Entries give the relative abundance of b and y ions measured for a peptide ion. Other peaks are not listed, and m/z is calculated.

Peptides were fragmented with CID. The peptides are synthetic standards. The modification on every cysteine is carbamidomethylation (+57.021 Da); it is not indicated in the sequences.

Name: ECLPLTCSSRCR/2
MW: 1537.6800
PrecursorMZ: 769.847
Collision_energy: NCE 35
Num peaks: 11
290.081 8 b(2)
335.150 5 y(2)
568.769 32 y(9)^2
625.311 13 y(10)^2
665.315 3 y(5)
705.326 100 y(11)^2
714.349 3 b(6)
825.345 5 y(6)
1136.530 5 y(9)
1204.545 5 b(10)
1364.576 5 b(11)

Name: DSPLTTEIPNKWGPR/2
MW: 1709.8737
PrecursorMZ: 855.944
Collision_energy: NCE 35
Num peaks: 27
329.193 11 y(3)
413.203 5 b(4)
427.735 4 y(7)^2
484.277 4 y(8)^2
514.251 5 b(5)
515.273 13 y(4)
548.799 3 y(9)^2
599.322 7 y(10)^2
615.298 2 b(6)
643.367 7 y(5)
649.846 18 y(11)^2
691.851 5 b(12)^2
706.388 8 y(12)^2
720.362 2 b(13)^2
744.341 12 b(7)
754.915 97 y(13)^2
757.410 9 y(6)
768.888 3 b(14)^2
798.431 100 y(14)^2
967.547 49 y(8)
1096.590 34 y(9)
1196.616 4 b(11)
1197.637 35 y(10)
1298.685 19 y(11)
1382.695 6 b(12)
1411.769 4 y(12)
1536.769 3 b(14)

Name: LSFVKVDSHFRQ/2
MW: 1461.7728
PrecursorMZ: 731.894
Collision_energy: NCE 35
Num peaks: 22
303.178 4 y(2)
348.192 7 b(3)
444.720 2 y(7)^2
447.260 9 b(4)
450.246 11 y(3)
508.767 17 y(8)^2
558.301 19 y(9)^2
575.355 5 b(5)
587.305 13 y(4)
631.836 28 y(10)^2
658.859 100 b(11)^2
674.337 74 y(5)
675.352 38 y(11)^2
789.364 79 y(6)
876.483 4 b(8)
888.432 75 y(7)
1013.541 10 b(9)
1016.527 42 y(8)
1115.596 7 y(9)
1160.610 8 b(10)
1262.664 1 y(10)
1316.711 7 b(11)

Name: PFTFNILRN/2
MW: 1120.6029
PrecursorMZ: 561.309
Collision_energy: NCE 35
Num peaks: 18
245.128 29 b(2)
289.162 16 y(2)
346.176 15 b(3)
388.724 2 y(6)^2
402.246 27 y(3)
439.248 4 y(7)^2
493.245 18 b(4)
495.282 100 b(8)^2
512.782 11 y(8)^2
515.330 30 y(4)
607.287 6 b(5)
629.373 26 y(5)
720.372 15 b(6)
776.441 32 y(6)
833.456 6 b(7)
877.489 98 y(7)
989.557 6 b(8)
1024.557 11 y(8)

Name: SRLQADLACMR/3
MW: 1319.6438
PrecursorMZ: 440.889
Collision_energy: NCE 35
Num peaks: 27
175.119 4 y(1)
233.599 9 y(3)^2
243.145 3 b(4)^2
244.140 2 b(2)
269.117 16 y(4)^2
278.664 5 b(5)^2
306.159 11 y(2)
325.659 20 y(5)^2
336.177 21 b(6)^2
357.224 2 b(3)
383.173 15 y(6)^2
392.719 100 b(7)^2
418.691 4 y(7)^2
428.238 70 b(8)^2
466.190 96 y(3)
485.283 9 b(4)
508.253 8 b(9)^2
537.227 73 y(4)
539.263 8 y(9)^2
556.320 7 b(5)
573.773 9 b(10)^2
650.311 15 y(5)
671.347 16 b(6)
765.338 4 y(6)
784.431 9 b(7)
836.375 1 y(7)
855.468 2 b(8)

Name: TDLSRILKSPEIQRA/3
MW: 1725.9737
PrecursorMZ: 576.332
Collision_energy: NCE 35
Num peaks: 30
217.082 4 b(2)
246.156 2 y(2)
330.166 2 b(3)
343.695 2 b(6)^2
357.201 67 y(6)^2
374.215 13 y(3)
400.237 9 b(7)^2
400.717 36 y(7)^2
417.198 2 b(4)
464.764 13 y(8)^2
487.299 55 y(4)
507.801 60 b(9)^2
521.306 3 y(9)^2
556.327 10 b(10)^2
616.341 28 y(5)
620.848 4 b(11)^2
655.899 5 y(11)^2
677.390 4 b(12)^2
686.383 11 b(6)
699.415 26 y(12)^2
713.394 100 y(6)
741.420 3 b(13)^2
755.957 34 y(13)^2
799.467 45 b(7)
800.426 64 y(7)
813.470 11 y(14)^2
819.470 15 b(14)^2
927.562 58 b(8)
928.521 38 y(8)
1014.594 15 b(9)